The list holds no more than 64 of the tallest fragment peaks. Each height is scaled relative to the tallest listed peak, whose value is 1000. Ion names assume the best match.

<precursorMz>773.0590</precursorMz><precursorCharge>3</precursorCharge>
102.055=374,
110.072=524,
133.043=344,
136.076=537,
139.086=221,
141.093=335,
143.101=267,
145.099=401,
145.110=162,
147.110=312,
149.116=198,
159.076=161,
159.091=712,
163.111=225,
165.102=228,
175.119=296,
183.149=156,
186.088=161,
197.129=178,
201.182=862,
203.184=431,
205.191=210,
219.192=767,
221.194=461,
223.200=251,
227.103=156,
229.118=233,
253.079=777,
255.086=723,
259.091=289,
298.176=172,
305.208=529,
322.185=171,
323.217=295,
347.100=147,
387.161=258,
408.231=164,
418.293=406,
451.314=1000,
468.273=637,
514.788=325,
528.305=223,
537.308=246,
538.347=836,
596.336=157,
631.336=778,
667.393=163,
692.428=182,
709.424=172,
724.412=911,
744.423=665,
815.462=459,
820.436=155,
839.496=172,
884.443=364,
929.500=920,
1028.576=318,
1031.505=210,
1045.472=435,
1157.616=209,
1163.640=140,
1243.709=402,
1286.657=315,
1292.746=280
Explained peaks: 451.314 y1, 538.347 y2, 667.393 y3, 724.412 y4, 884.443 y5, 1031.505 y6, 468.273 b1, 631.336 b2, 744.423 b3, 815.462 b4, 929.500 b5, 1028.576 b6, 1157.616 b7, 1286.657 b8, 347.100 int C[Carbamidomethyl]GE, 102.055 immonium E, 133.043 immonium C(cam), 136.076 immonium Y
Candidate sequences:
- [iTRAQ8plex]-YYIANVEEFC[Carbamidomethyl]GESK[iTRAQ8plex], probability 99%
Monoisotopic mass: 2316.1558 Da
Share of listed intensity explained: 39%
Bonds covered: 13 of 13
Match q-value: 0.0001
Protein: VWFA domain-containing protein (C7M84_015310, A0A423SR26)
Location: 239-252
Protein's organism: Penaeus vannamei
Precursor neutral mass: 2316.155 Da
Termini: one end was not made by the enzyme
Order not fixed by the main ion series: none

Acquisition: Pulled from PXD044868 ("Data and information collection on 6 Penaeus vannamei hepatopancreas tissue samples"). Source species: Penaeus vannamei. Digestion protease: trypsin. The spectra were recorded on Q Exactive HF.